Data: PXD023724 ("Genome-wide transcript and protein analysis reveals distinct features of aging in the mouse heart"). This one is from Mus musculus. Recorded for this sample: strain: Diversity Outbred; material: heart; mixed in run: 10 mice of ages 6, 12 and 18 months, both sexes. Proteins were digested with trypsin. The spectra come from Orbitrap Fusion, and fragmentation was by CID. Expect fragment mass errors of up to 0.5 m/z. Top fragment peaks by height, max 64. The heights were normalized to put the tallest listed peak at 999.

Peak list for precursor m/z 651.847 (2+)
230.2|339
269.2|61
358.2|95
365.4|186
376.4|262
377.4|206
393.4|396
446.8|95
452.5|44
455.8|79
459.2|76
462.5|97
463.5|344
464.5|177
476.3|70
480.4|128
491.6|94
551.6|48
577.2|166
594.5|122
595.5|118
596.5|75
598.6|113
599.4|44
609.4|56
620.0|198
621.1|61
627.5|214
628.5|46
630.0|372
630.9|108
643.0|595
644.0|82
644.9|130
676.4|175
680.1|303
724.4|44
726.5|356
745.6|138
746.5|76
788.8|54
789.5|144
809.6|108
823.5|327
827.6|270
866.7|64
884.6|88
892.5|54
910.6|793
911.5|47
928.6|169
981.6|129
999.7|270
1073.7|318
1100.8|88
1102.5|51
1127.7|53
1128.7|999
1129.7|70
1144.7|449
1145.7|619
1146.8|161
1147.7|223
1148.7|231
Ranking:
1) [TMT6plex]-YSFVTTAER (confidence 99%)
Molecular formula: C56[13C]4H92N13[15N]O18
Explained intensity: 47%
Order not fixed by the main ion series: none
Annotation: {"y4": 476.3, "y6": 676.4, "y7": 823.5, "y8": 910.6, "y8++": 455.8, "b1": 393.4, "b2": 480.4, "b3": 627.5, "b4": 726.5, "b5": 827.6, "b6": 928.6, "b7": 999.7, "b8": 1128.7, "y3-NH3": 358.2, "y8-H2O": 892.5, "b2-H2O": 462.5, "b3-H2O": 609.4, "b5-H2O": 809.6, "b7-H2O": 981.6, "a1": 365.4, "a2": 452.5, "precursor-H2O++": 643.0, "b3 isotope": 628.5, "y8 isotope": 911.5, "b8 isotope": 1129.7}